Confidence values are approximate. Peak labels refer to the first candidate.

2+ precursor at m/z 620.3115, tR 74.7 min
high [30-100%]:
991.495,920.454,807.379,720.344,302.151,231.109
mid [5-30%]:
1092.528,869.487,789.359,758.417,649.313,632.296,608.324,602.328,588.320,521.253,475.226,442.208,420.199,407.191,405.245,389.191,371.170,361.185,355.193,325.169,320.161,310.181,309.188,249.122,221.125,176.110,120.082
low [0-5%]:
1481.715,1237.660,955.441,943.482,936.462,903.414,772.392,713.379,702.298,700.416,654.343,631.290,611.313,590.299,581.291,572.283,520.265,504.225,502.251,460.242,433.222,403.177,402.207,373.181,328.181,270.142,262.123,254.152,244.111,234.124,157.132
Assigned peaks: 420.20 y(4) | 521.25 y(5) +T | 649.31 y(6) +Q | 720.34 y(7) +A | 807.38 y(8) +S | 920.45 y(9) +L | 991.50 y(10) +A | 1092.53 y(11) +T | 249.12 b(2) +FT | 320.16 b(3) +A | 403.18 y(4)-17 | 504.23 y(5)-17 | 631.29 y(6)-18 | 789.36 y(8)-18 | 231.11 b(2)-18 | 302.15 b(3)-18 | 221.13 a(2) | 611.31 precursor-18^2 | 120.08 imm(F)
Leading candidate: FTALSAQTGMGR (0.99)
Molecular formula: C52H86N16O17S | Monoisotopic mass: 1238.6078 Da | Precursor error: +0.6 ppm | Explained intensity: 67% | Cleavages seen: 8 of 11 | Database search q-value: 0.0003 | Neutral mass: 1238.608 Da | Order taken from the database: G9-R12

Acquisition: Native proteomes of marine sediment microbial communities from sites along a latitudinal temperature gradient were analysed by shotgun proteomics. The study asks whether enzyme thermal adaptation to habitat temperature (mean annual temperature and variability) explains microbiome thermal plasticity. Conditions of this sample: organism: marine sediment microbial community; material: marine sediment proteome. Proteolytic enzyme: trypsin. The data come from TripleTOF 5600.